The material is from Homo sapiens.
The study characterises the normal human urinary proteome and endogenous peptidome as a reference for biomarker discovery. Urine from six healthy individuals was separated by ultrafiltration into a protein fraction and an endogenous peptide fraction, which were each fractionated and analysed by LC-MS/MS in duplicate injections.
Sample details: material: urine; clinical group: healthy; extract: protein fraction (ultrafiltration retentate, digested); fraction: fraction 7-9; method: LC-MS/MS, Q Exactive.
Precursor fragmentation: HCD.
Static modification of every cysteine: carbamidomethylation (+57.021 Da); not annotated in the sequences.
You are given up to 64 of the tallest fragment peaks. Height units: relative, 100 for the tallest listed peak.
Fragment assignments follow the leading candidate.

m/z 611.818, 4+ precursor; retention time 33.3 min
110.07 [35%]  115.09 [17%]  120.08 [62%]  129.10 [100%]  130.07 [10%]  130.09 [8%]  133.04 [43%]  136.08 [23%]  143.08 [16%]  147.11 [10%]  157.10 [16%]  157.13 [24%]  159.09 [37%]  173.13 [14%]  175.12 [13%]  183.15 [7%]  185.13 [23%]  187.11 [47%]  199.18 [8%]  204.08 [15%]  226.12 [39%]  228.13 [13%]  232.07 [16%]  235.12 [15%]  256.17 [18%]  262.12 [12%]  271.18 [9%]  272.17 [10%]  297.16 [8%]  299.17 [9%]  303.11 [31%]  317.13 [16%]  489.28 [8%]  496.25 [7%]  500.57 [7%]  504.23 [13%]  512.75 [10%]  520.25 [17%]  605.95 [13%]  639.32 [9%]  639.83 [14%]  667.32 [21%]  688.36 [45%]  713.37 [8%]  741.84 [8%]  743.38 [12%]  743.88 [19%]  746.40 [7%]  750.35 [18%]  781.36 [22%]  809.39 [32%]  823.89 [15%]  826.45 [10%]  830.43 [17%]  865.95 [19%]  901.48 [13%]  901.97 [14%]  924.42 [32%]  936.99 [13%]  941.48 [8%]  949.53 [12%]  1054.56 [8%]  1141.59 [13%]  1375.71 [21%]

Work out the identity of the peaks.
mz,ion
110.07,imm(H)
129.10,a2
133.04,imm(C(cam))
157.10,b2
175.12,y1
228.13,internal AGV
256.17,internal AAL
271.18,y2-NH3
299.17,internal AAGV
303.11,internal CAA
317.13,b3
489.28,y4
639.83,y11^2
688.36,y12^2
713.37,y6
743.38,b16-H2O^2
743.88,b16-NH3^2
826.45,y7
830.43,y15^2
865.95,y16^2
936.99,y18^2
941.48,b11
1054.56,y9
1141.59,y10
1375.71,y12

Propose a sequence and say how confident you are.
GVCAALAAAGVQPHSLDLSHNSLR
Probability correct: 0.99